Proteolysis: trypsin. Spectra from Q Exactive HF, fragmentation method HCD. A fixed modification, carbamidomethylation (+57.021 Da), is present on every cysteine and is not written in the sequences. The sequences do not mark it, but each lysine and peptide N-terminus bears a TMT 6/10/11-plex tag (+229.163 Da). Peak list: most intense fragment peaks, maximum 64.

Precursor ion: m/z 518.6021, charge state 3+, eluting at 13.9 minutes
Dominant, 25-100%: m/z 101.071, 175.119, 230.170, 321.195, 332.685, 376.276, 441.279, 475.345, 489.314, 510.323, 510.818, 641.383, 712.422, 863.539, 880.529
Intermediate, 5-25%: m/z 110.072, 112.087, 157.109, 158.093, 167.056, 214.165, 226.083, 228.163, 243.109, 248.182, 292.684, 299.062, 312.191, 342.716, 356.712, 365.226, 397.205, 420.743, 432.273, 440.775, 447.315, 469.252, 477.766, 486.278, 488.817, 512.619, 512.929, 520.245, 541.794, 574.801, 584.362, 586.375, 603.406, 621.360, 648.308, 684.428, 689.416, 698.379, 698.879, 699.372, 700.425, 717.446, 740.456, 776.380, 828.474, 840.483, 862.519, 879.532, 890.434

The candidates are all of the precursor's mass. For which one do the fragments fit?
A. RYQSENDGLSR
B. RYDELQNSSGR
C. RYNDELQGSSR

B, sequence RYDELQNSSGR. Looking at matched b and y ions, we get 1 for A, 7 for B and 3 for C.

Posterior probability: 99%
Peak assignments: 101.071 -> imm Q, 112.087 -> imm R-NH3, 157.109 -> y1-H2O, 158.093 -> y1-NH3, 175.119 -> y1, 230.170 -> intact tag, 332.685 -> b3²⁺, 397.205 -> b4²⁺, 512.929 -> precursor-NH3³⁺, 520.245 -> y5, 574.801 -> b7²⁺, 648.308 -> y6, 776.380 -> b4-NH3, 890.434 -> y8